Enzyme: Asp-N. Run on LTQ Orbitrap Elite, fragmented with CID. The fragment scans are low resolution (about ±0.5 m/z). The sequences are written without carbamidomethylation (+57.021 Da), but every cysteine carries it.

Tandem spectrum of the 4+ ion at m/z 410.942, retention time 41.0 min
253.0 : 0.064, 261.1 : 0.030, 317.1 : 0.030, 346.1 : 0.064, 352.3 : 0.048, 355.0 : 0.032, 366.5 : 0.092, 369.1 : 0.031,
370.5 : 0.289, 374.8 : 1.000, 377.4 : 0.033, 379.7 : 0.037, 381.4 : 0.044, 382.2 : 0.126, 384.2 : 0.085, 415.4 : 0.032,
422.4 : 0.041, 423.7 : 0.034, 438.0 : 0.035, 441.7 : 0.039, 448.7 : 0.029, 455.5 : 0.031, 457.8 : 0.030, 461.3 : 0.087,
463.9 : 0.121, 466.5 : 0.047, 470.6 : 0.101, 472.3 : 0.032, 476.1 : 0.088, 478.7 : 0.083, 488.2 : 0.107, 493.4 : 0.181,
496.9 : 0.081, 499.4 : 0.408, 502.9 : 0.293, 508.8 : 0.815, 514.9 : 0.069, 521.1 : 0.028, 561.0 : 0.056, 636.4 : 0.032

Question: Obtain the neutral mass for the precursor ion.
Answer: Applying (m/z − 1.00728) × 4 yields 1639.739 Da.

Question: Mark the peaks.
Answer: b_12+++ = 508.8, b_9+++ = 370.5, y_11+++ = 463.9, b_3+ = 384.2, b_2+ = 253.0, b_4+ = 521.1

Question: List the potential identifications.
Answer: DHMHEGKCIRCVV
Confidence: 95%

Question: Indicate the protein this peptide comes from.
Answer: Probable S-(hydroxymethyl)glutathione dehydrogenase 1 (SPBC1539.07c, P78870), residues 361 to 373.

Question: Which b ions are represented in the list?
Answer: b2, b3, b4, b9 and b12.

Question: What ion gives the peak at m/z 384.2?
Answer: The peak at m/z 384.2 belongs to b_3+, i.e. the first 3 residues (DHM), charge 1+.

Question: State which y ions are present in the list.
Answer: y11.